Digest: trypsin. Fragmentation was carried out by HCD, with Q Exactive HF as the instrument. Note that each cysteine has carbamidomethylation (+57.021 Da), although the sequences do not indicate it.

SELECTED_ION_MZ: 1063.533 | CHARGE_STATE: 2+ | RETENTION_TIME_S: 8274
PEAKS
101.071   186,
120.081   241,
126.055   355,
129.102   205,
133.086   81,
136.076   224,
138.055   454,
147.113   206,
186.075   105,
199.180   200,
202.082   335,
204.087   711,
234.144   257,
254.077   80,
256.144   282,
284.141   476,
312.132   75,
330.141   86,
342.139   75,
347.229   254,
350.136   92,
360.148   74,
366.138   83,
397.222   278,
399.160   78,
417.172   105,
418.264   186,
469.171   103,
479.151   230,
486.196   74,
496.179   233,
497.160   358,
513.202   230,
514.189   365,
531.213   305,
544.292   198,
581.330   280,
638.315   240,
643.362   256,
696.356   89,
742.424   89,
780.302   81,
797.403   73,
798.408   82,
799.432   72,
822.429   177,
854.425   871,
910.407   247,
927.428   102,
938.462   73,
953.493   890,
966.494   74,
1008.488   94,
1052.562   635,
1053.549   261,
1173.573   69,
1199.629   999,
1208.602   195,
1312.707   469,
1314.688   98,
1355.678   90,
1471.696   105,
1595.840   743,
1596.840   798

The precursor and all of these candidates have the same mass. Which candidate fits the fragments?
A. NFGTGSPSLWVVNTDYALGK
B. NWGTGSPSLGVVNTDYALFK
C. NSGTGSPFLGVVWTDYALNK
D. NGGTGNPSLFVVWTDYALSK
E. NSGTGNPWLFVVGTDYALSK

E

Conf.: 0.99
Fragment assignments: 120.08 is immonium F, 129.10 is y1-H2O, 136.08 is immonium Y, 147.11 is y1, 202.08 is b2, 234.14 is y2, 256.14 is int. PW-CO, 284.14 is int. PW, 330.14 is int. GTGN, 342.14 is b4-H2O, 347.23 is y3, 350.14 is int. DYA, 360.15 is b4, 397.22 is int. PWL, 399.16 is b5-H2O, 417.17 is b5, 418.26 is y4, 513.20 is b6-H2O, 514.19 is b6-NH3, 531.21 is b6, 544.29 is int. PWLF, 581.33 is y5, 643.36 is int. PWLFV, 696.36 is y6, 742.42 is int. PWLFVV, 797.40 is y7, 854.43 is y8, 910.41 is b9-NH3, 927.43 is b9, 953.49 is y9, 1052.56 is y10, 1173.57 is b11, 1199.63 is y11, 1312.71 is y12, 1595.84 is y14, 1596.84 is y14 isotope